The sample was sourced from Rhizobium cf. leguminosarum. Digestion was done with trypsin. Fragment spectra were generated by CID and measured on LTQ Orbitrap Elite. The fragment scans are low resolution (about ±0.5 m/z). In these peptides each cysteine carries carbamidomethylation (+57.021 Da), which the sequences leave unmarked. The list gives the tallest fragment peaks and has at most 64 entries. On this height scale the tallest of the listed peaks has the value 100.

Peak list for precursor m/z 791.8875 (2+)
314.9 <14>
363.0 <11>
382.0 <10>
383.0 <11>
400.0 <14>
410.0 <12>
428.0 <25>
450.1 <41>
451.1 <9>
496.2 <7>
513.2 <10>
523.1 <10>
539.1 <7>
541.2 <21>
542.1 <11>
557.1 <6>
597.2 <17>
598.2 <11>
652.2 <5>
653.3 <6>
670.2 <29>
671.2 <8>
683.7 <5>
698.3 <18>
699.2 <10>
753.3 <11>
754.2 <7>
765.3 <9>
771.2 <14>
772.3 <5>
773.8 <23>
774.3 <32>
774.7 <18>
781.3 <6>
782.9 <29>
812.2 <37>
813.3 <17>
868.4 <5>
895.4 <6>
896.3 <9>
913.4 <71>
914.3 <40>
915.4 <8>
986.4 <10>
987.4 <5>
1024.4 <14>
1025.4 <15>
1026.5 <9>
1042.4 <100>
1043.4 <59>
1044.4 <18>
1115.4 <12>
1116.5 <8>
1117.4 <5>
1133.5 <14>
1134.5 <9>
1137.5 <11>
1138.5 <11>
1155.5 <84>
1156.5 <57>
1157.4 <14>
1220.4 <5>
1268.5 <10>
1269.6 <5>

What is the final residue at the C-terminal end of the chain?
Arginine, written R.

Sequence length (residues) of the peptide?
Peptide length = 15 residues.

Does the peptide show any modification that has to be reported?
The answer is no.

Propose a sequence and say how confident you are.
  AGADILETNTFSSTR [0.99]

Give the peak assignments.
b4+ (314.9); y3+ (363.0); a5+ (400.0); b5-H2O+ (410.0); b5+ (428.0); y4+ (450.1); y4+ M+1 (451.1); a6+ (513.2); b6-H2O+ (523.1); b6+ (541.2); y5+ (597.2); b7-H2O+ (652.2); b7-NH3+ (653.3); b7+ (670.2); b7+ M+1 (671.2); y6+ (698.3); y6+ M+1 (699.2); b8-H2O+ (753.3); b8-H2O+ M+1 (754.2); b8+ (771.2); b8+ M+1 (772.3); p-H2O++ (782.9); y7+ (812.2); y7+ M+1 (813.3); y8-H2O+ (895.4); y8-NH3+ (896.3); y8+ (913.4); y8+ M+1 (914.3); b10+ (986.4); b10+ M+1 (987.4); y9-H2O+ (1024.4); y9+ (1042.4); y9+ M+1 (1043.4); b11-H2O+ (1115.4); b11+ (1133.5); b11+ M+1 (1134.5); y10+ (1155.5); y10+ M+1 (1156.5); b12+ (1220.4); y11+ (1268.5); y11+ M+1 (1269.6)